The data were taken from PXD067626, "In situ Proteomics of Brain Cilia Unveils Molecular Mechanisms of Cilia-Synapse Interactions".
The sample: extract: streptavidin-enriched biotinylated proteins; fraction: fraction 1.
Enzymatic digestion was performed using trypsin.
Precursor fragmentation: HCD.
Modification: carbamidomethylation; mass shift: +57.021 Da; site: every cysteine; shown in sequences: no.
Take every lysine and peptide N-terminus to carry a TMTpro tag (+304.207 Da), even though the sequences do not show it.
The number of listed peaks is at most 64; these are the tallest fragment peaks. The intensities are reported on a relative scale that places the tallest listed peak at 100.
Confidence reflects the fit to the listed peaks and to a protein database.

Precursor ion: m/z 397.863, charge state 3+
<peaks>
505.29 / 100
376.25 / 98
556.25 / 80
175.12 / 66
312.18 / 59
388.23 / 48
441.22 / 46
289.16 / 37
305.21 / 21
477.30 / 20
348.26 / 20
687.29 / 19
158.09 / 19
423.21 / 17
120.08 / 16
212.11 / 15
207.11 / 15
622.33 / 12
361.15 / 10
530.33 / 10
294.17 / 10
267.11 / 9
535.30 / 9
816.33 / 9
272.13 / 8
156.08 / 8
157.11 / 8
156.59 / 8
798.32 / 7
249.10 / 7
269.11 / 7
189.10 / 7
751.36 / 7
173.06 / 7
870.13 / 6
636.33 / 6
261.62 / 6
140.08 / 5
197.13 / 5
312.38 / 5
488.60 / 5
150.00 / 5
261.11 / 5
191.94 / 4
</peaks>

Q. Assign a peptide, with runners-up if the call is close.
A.
1. AEMDEHR (confidence 0.99)

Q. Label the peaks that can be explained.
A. 156.59 y2++; 157.11 y1-H2O; 158.09 y1-NH3; 175.12 y1; 212.11 y3-H2O++; 249.10 internal EH-H2O; 267.11 internal EH; 294.17 y2-H2O; 305.21 intact tag; 312.18 y2; 348.26 a1; 376.25 b1; 423.21 y3-H2O; 441.22 y3; 477.30 a2; 505.29 b2; 556.25 y4; 636.33 b3; 687.29 y5; 751.36 b4; 798.32 y6-H2O; 816.33 y6

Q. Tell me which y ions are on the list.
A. y1, y2, y3, y4, y5 and y6.

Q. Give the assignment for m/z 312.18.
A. mz=312.18; ion=y2; description=the last 2 residues (HR), charge 1+

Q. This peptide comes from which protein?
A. Serine/threonine-protein kinase TAO1 (Taok1, Q5F2E8), residues 487 to 493; number of other genes with the same peptide: 1.

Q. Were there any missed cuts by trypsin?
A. None present.